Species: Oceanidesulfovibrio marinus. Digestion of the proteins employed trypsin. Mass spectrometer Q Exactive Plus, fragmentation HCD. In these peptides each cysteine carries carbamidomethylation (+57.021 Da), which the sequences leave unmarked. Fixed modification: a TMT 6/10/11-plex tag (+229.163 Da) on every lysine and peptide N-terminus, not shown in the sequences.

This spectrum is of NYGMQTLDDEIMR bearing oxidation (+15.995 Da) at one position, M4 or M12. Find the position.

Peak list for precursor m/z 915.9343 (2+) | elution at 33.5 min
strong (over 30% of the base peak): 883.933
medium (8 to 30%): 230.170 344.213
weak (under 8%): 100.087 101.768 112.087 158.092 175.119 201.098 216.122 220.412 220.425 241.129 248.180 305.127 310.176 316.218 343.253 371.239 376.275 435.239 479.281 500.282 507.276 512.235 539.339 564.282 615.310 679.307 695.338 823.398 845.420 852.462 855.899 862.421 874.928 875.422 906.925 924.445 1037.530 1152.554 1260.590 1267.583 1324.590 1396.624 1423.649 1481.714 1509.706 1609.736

For y4 at 564.282, y5 at 679.307 and b8 at 1152.554, M12 gives a match and placement on M4 gives none. Site: M12. Peptide: NYGMQTLDDEIM(ox)R.

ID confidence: very strong
Fragment annotation: imm. R-NH3 (112.087); y1-NH3 (158.092); y1 (175.119); tag ion (230.170); y2-NH3 (305.127); a1 (316.218); b1 (344.213); y3-CH4SO (371.239); y3 (435.239); a2 (479.281); y4-CH4SO (500.282); b2 (507.276); y4 (564.282); y5-CH4SO (615.310); y5 (679.307); b4 (695.338); b5 (823.398); p-CH4SO^2 (883.933); p-H2O^2 (906.925); b6 (924.445); b7 (1037.530); b8 (1152.554); y11-CH4SO (1260.590); b9 (1267.583); y11 (1324.590); b10 (1396.624); y12-CH4SO (1423.649); a11 (1481.714); b11 (1509.706)